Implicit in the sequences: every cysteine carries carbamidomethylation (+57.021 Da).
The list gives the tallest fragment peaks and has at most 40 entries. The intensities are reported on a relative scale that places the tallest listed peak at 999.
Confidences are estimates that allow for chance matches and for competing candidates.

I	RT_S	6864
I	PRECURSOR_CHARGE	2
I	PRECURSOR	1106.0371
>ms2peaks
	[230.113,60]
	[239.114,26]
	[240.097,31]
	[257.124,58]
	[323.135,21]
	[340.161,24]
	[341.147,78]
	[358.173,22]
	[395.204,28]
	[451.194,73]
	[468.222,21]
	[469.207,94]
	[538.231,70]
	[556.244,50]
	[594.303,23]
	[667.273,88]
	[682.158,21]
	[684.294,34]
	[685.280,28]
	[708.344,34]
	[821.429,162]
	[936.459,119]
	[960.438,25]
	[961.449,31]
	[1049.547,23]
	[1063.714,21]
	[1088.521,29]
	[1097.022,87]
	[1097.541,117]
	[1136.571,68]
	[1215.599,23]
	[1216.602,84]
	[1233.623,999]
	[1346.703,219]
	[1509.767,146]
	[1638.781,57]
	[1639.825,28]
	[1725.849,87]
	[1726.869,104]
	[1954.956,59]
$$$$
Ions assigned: 395.204 (y3); 594.303 (y5); 708.344 (y6); 821.429 (y7); 936.459 (y8); 1049.547 (y9); 1136.571 (y10); 1233.623 (y11); 1346.703 (y12); 1509.767 (y13); 1725.849 (y15); 1954.956 (y17); 257.124 (b2); 358.173 (b3); 1215.599 (y11-H2O); 1216.602 (y11-NH3); 239.114 (b2-H2O); 240.097 (b2-NH3); 340.161 (b3-H2O); 341.147 (b3-NH3); 468.222 (b4-H2O); 469.207 (b4-NH3); 556.244 (b5-NH3); 684.294 (b6-H2O); 685.280 (b6-NH3); 960.438 (b8-H2O); 1097.022 (parent-H2O^2+); 1097.541 (parent-NH3^2+); 230.113 (int QT)
Possible sequences:
1. QQTQSEYLPSIDINAQYGR (very strong, 99%)
Elemental formula: C95H147N27O34
Calculated mass: 2210.0604 Da
Error: -0.3 ppm
Matched intensity: 84%
Backbone bonds with an ion: 13 of 18
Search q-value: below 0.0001
Protein match: HAS ABC exporter outer membrane component (has, Q6MKZ8)
Location: 249-267
Taxon: Bdellovibrio bacteriovorus
Residues whose order the peaks leave open: S5-E6, A15-Q16, Y17-R19

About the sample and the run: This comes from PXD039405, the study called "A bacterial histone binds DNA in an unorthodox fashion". Recorded for this sample: organism: Bdellovibrio bacteriovorus; material: cells; extract: whole cell extract; method: Q Exactive, HCD, 120 min gradient. Proteins were proteolysed with trypsin. The data were collected using HCD fragmentation.